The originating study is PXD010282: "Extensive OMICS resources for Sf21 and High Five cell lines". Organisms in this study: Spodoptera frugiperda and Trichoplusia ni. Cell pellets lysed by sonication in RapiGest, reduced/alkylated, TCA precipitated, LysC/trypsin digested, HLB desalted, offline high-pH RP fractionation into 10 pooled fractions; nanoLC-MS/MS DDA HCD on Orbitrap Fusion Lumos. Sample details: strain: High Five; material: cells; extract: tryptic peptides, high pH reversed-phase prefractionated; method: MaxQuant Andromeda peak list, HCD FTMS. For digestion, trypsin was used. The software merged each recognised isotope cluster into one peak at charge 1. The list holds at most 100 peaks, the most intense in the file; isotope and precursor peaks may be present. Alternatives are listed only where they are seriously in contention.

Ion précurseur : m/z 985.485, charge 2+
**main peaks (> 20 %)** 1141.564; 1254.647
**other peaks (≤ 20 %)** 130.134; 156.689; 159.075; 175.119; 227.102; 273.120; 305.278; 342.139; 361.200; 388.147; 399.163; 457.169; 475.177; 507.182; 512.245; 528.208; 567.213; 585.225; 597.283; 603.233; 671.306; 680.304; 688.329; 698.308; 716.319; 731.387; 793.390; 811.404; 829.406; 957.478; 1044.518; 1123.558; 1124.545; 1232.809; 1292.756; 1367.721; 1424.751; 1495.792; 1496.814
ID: DASGGSAGLIPSPELQEWR (near certain)
Formula: C85H132N24O30
Calculated monoisotopic mass: 1968.9541 Da
Intensity explained: 89%
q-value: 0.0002
Precursor neutral mass: 1968.955 Da
Residues the ladder does not order: D1-G5, P13-E14, L15-E17
Annotation: 1141.564 = y9, 1254.647 = y10, 1424.751 = y12, 957.478 = y7, 603.233 = b8, 698.308 = b9-H2O, 716.319 = b9, 361.200 = y2, 1124.545 = y9-NH3, 1495.792 = y13, 731.387 = y5, 1367.721 = y11, 528.208 = b7-H2O, 1044.518 = y8, 585.225 = b8-H2O, 1123.558 = y9-H2O, 175.119 = y1, 688.329 = a9, 457.169 = b6-H2O, 388.147 = b5, 597.283 = int PELQE, 829.406 = b10, 227.102 = int PE, 273.120 = int ASGG, 475.177 = b6, 159.075 = a2